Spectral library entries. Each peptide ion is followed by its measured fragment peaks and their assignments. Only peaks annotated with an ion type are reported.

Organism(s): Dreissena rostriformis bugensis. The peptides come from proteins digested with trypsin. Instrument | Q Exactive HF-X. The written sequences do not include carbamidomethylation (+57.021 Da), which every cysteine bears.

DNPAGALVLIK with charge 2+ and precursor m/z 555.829
(129.102 100) y(1)-H2O,
(130.086 29) y(1)-NH3,
(147.113 61) y(1),
(202.082 12) a(2),
(212.068 15) b(2)-H2O,
(213.051 19) b(2)-NH3,
(230.077 42) b(2),
(260.197 25) y(2),
(310.102 13) b(3)-NH3,
(373.281 13) y(3),
(441.294 53) y(9)++,
(585.433 11) y(5),
(713.492 47) y(7),
(784.527 35) y(8),
(881.581 21) y(9)
Estimated probability: 0.99

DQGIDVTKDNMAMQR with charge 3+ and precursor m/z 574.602
(101.071 11) imm Q,
(104.053 15) imm M,
(175.119 41) y(1),
(216.098 14) a(2),
(226.082 22) b(2)-H2O,
(227.066 37) b(2)-NH3,
(244.093 83) b(2),
(283.103 9) b(3)-H2O,
(284.087 25) b(3)-NH3,
(286.139 58) GID internal,
(301.114 58) b(3),
(303.177 14) y(2),
(327.166 36) TKD-H2O internal,
(345.174 17) TKD internal,
(397.171 9) b(4)-NH3,
(429.217 10) b(8)++,
(434.220 47) y(3),
(497.234 29) y(8)++,
(505.255 58) y(4),
(539.245 9) y(9)-NH3++,
(547.756 40) y(9)++,
(597.286 14) y(10)++,
(636.297 24) y(5),
(646.294 12) y(11)-NH3++,
(654.806 40) y(11)++,
(711.341 10) y(12)++,
(739.859 34) y(13)++,
(750.338 52) y(6),
(865.364 100) y(7),
(993.457 46) y(8),
(1077.490 10) y(9)-NH3,
(1094.510 53) y(9)
Estimated probability: 0.99

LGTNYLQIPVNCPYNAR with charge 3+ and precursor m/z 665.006
(101.071 14) imm Q,
(133.043 15) imm C(cam),
(136.076 39) imm Y,
(143.118 20) a(2),
(158.092 6) y(1)-NH3,
(169.134 42) PV-CO internal,
(171.112 21) b(2),
(175.119 28) y(1),
(197.129 21) PV internal,
(242.150 14) LQ internal,
(244.167 10) a(3),
(246.155 7) y(2),
(249.159 13) YL-CO internal,
(275.081 7) NC internal,
(277.155 8) YL internal,
(278.114 8) NY internal,
(311.172 21) PVN internal,
(355.236 8) LQI internal,
(360.197 10) y(3),
(375.167 10) PYN internal,
(390.675 7) y(6)++,
(471.203 9) PVNC internal,
(521.270 10) a(5),
(523.262 16) y(4),
(531.257 6) b(5)-H2O,
(532.239 9) b(5)-NH3,
(545.758 18) y(9)++,
(549.266 21) b(5),
(603.288 13) y(5)-NH3,
(620.314 100) y(5),
(645.320 7) b(6)-NH3,
(662.349 12) b(6),
(772.399 12) b(7)-H2O,
(773.386 14) b(7)-NH3,
(780.342 32) y(6),
(790.413 20) b(7),
(877.361 11) y(7)-NH3,
(885.486 7) b(8)-H2O,
(886.466 12) b(8)-NH3,
(894.388 79) y(7),
(903.490 15) b(8),
(993.461 21) y(8),
(1073.485 13) y(9)-NH3,
(1090.506 67) y(9)
Estimated probability: 0.99

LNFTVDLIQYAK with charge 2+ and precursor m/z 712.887
(101.071 16) imm Q,
(120.081 79) imm F,
(129.102 46) y(1)-H2O,
(130.086 14) y(1)-NH3,
(136.075 42) imm Y,
(147.112 37) y(1),
(200.138 15) a(2),
(201.124 19) y(2)-NH3,
(211.107 31) b(2)-NH3,
(218.149 19) y(2),
(221.129 13) FT-CO internal,
(228.134 100) b(2),
(229.117 13) DL internal,
(242.149 16) IQ internal,
(249.123 14) FT internal,
(316.150 7) TVD internal,
(328.188 7) VDL internal,
(342.203 10) DLI internal,
(375.202 18) b(3),
(381.213 28) y(3),
(429.234 11) TVDL internal,
(458.240 11) b(4)-H2O,
(459.224 10) b(4)-NH3,
(492.244 22) y(4)-NH3,
(509.275 29) y(4),
(622.352 25) y(5),
(735.435 18) y(6),
(850.464 52) y(7),
(949.534 40) y(8),
(1050.577 46) y(9)
Estimated probability: 0.90

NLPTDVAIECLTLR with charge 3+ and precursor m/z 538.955
(102.056 21) imm E,
(133.043 12) imm C(cam),
(175.119 38) y(1),
(181.097 12) PT-H2O internal,
(199.107 14) PT internal,
(200.140 100) a(2),
(215.139 23) LT internal,
(228.134 22) b(2),
(243.134 10) IE internal,
(288.204 25) y(2),
(296.125 12) PTD-H2O internal,
(314.135 58) PTD internal,
(389.249 35) y(3),
(413.203 18) PTDV internal,
(484.237 29) PTDVA internal,
(502.333 29) y(4),
(640.329 15) b(6),
(662.369 66) y(5),
(711.367 12) b(7),
(773.397 16) y(6)-H2O,
(791.408 75) y(6),
(904.486 29) y(7),
(975.537 25) y(8),
(1074.610 11) y(9),
(1189.617 13) y(10)
Estimated probability: 0.99